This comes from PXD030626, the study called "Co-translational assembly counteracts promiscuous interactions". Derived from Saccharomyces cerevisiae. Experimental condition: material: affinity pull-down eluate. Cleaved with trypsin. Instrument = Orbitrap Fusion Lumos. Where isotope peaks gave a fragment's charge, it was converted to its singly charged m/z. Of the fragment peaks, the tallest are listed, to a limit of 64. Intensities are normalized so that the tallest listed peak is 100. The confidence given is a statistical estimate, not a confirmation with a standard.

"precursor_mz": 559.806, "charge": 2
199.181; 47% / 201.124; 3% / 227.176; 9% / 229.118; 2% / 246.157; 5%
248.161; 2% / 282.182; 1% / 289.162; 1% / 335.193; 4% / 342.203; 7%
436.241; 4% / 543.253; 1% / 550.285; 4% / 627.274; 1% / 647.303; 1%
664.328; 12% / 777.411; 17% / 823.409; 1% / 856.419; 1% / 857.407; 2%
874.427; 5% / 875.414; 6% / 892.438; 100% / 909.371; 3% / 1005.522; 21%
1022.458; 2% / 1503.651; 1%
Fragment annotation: a2 (199.18), int ID-CO (201.12), b2 (227.18), int ID (229.12), y2 (248.16), y3 (335.19), b3 (342.20), y4 (436.24), y5 (550.29), y6-NH3 (647.30), y6 (664.33), y7 (777.41), y8-H2O (874.43), y8-NH3 (875.41), y8 (892.44), y9 (1005.52)
Rank 1: IIDLNNTSTK
Confidence: high
PTMs: none | Monoisotopic mass: 1117.5979 Da | Intensity explained: 92% | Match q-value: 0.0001 | Protein: E3 ubiquitin-protein ligase BRE1 (BRE1, Q07457) | Residues: 557-566 | Observed mass: 1117.597 Da